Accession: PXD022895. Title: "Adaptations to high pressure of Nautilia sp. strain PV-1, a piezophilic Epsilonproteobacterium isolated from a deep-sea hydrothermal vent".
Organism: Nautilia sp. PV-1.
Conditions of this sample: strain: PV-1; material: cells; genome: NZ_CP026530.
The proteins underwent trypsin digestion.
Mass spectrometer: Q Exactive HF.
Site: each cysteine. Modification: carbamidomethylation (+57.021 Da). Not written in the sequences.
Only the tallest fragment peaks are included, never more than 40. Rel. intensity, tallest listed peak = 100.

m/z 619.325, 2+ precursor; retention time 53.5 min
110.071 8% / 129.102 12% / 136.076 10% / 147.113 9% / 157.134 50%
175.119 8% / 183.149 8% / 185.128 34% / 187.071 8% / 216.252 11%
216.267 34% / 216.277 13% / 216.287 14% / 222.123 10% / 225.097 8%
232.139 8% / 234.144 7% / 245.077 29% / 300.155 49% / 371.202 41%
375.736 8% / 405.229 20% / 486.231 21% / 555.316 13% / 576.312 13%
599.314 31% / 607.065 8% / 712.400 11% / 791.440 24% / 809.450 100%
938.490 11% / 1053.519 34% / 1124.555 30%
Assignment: IADEPILDHSK
Conf.: very high
Mods: none
Elemental formula: C54H88N14O19
Explained intensity: 79%
Bonds covered: 10 of 10
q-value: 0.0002
Protein match: Pyruvate synthase subunit PorC (NAMH_0240, B9L7Q6)
Order not fixed by the main ion series: none
Fragment assignments:
110.071 8% immonium H / 129.102 12% y1-H2O / 136.076 10% ? / 147.113 9% y1 / 157.134 50% a2
175.119 8% ? / 183.149 8% ? / 185.128 34% b2 / 187.071 8% internal-AD / 216.252 11% ?
216.267 34% ? / 216.277 13% ? / 216.287 14% ? / 222.123 10% ? / 225.097 8% internal-HS
232.139 8% ? / 234.144 7% y2 / 245.077 29% internal-DE / 300.155 49% b3 / 371.202 41% y3
375.736 8% ? / 405.229 20% y7++ / 486.231 21% y4 / 555.316 13% ? / 576.312 13% internal-PILDH
599.314 31% y5 / 607.065 8% ? / 712.400 11% y6 / 791.440 24% y7-H2O / 809.450 100% y7
938.490 11% y8 / 1053.519 34% y9 / 1124.555 30% y10